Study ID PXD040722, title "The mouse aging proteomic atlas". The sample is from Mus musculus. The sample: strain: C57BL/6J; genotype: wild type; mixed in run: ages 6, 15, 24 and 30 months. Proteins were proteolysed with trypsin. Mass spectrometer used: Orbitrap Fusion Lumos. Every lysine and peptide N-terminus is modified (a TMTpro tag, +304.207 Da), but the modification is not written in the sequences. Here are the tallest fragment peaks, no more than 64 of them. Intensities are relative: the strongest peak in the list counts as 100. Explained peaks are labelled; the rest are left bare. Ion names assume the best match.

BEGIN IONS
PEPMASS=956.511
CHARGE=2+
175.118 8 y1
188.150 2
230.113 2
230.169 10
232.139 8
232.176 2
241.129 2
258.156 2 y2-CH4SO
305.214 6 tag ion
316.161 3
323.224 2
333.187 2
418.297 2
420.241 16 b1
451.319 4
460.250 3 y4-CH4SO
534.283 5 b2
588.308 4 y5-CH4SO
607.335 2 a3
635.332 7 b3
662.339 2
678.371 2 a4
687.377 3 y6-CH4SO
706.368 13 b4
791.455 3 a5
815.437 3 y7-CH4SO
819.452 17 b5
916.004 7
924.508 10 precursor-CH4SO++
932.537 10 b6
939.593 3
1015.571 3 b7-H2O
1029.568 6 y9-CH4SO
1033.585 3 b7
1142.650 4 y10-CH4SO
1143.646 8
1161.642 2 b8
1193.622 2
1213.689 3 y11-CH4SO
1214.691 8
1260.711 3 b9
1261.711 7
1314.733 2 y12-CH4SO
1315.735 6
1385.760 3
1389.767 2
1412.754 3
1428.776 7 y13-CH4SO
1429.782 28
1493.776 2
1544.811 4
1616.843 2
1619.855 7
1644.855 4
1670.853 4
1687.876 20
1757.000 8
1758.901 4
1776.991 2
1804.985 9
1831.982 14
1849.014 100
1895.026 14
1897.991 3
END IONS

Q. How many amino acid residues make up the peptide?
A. A total of 14 residues.

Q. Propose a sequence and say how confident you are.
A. DNTALLTQVQTTM(+15.99)R
Confidence in the match: 0.99

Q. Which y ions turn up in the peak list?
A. y1.

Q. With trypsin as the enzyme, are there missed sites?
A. Zero.